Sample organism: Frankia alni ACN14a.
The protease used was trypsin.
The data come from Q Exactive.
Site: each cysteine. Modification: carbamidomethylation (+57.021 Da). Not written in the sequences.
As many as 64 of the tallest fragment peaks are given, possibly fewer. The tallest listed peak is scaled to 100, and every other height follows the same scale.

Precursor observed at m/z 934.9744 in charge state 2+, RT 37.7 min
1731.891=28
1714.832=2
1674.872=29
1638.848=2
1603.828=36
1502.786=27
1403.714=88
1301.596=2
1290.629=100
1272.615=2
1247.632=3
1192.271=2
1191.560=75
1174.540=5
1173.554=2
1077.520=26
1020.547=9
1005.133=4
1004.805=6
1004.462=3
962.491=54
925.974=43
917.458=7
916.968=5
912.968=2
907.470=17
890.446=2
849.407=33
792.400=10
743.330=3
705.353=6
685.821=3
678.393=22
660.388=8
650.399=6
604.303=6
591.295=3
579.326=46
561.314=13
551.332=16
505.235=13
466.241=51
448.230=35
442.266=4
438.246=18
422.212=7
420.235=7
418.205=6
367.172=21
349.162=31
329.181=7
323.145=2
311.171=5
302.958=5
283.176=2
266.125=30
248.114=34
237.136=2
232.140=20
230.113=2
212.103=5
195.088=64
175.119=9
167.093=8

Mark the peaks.
167.09 -> a2, 175.12 -> y1, 195.09 -> b2, 212.10 -> int(GAT-H2O), 230.11 -> int(GAT), 232.14 -> y2, 248.11 -> b3-H2O, 266.13 -> b3, 329.18 -> int(GATV), 349.16 -> b4-H2O, 367.17 -> b4, 418.21 -> y4, 438.25 -> a5, 448.23 -> b5-H2O, 466.24 -> b5, 505.24 -> y5, 551.33 -> a6, 561.31 -> b6-H2O, 579.33 -> b6, 604.30 -> y6, 650.40 -> a7, 660.39 -> b7-H2O, 678.39 -> b7, 705.35 -> y7, 849.41 -> y9, 907.47 -> b9, 925.97 -> precursor-H2O++, 962.49 -> y10, 1020.55 -> b10, 1077.52 -> y11, 1173.55 -> y12-H2O, 1174.54 -> y12-NH3, 1191.56 -> y12, 1247.63 -> b13-H2O, 1272.62 -> y13-H2O, 1290.63 -> y13, 1403.71 -> y14, 1502.79 -> y15, 1603.83 -> y16, 1674.87 -> y17, 1731.89 -> y18

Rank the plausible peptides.
HGATVIVNDLGSTVSGEGR [0.99]

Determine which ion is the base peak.
That peak, m/z 1290.629, is y13: the last 13 residues (VNDLGSTVSGEGR), charge 1+.

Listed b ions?
b2, b3, b4, b5, b6, b7, b9 and b10.

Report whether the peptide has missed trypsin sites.
Count: 0.